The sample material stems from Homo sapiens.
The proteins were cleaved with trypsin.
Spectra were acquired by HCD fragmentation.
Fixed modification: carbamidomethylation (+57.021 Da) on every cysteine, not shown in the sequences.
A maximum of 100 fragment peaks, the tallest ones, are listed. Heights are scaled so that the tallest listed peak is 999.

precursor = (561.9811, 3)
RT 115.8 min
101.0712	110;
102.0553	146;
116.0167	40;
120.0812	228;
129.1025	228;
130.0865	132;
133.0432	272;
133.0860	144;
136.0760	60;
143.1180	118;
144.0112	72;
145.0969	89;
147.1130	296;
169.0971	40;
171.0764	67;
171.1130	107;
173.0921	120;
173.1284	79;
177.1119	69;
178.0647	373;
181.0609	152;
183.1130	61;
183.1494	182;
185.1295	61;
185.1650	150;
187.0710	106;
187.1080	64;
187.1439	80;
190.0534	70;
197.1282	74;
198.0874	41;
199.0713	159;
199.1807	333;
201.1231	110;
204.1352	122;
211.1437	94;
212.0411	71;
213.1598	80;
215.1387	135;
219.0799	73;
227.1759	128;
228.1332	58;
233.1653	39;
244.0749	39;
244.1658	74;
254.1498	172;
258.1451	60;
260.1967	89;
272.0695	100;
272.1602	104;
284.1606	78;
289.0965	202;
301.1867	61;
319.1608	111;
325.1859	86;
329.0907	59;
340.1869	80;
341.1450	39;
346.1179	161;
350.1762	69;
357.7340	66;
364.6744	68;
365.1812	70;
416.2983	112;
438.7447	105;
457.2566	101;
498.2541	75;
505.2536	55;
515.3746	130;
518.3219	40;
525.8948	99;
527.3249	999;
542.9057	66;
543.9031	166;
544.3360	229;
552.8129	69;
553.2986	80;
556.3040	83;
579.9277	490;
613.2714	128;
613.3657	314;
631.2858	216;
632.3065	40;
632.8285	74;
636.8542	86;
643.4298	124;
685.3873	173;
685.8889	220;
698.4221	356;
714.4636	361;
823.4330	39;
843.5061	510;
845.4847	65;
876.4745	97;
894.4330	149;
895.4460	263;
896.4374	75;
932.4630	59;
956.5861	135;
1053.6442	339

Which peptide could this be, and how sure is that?
CQGITAPIEAQVRLK (99%)

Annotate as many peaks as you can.
527.32 (y9^2+); 843.51 (y7); 714.46 (y6); 698.42 (y13^2+); 1053.64 (y9); 613.37 (y11^2+); 147.11 (y1); 133.04 (a1); 129.10 (y1-18); 631.29 (b6); 289.10 (b2); 254.15 (internal GIT-18); 346.12 (b3); 102.06 (Imm-E); 956.59 (y8); 130.09 (y1-17); 613.27 (b6-18); 643.43 (y5); 416.30 (y3); 101.07 (Imm-Q); 272.16 (internal GIT); 272.07 (b2-17); 260.20 (y2); 556.30 (precursor-17^3+); 340.19 (internal PIE); 357.73 (y6^2+); 329.09 (b3-17); 518.32 (y9-18^2+)

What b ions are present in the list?
b2, b3 and b6.

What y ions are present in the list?
y1, y2, y3, y5, y6, y7, y8, y9, y11 and y13.